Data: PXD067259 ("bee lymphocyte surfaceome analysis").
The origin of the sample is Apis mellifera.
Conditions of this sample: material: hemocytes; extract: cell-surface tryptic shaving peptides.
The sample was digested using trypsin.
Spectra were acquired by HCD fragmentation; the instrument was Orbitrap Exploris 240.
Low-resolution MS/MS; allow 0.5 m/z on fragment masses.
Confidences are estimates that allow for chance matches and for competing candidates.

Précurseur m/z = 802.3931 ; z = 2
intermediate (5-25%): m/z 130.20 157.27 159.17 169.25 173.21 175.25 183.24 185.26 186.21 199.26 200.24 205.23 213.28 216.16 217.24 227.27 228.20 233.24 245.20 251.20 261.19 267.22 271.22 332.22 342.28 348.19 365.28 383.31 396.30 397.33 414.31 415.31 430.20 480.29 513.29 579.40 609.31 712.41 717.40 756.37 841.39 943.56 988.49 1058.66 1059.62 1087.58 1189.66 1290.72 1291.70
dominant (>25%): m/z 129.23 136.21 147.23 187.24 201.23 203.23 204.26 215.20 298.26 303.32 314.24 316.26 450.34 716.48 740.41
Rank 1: VDVTMDNLHEFVGK (secure, 99%)
PTMs: none | Formula: C70H110N18O23S | Monoisotopic mass: 1602.7712 Da | Precursor mass error: +0.3 ppm | Intensity explained: 44% | Protein match: Lon protease homolog, mitochondrial (409459, A0A7M7IKX3) | Position in protein: 770-783 | Species: Apis mellifera | Observed mass: 1602.772 Da
Annotation: b2 (215.20); y2 (204.26); a2 (187.24); y1-H2O (129.23); y6 (716.48); b3 (314.24); y1 (147.23); y4 (450.34); y3 (303.32); y2-H2O (186.21); b4 (415.31); y9 (1058.66); b4-H2O (397.33); y5 (579.40); y11 (1290.72); y10 (1189.66); y8 (943.56); y9 iso1 (1059.62); y11 iso1 (1291.70); y6 iso1 (717.40)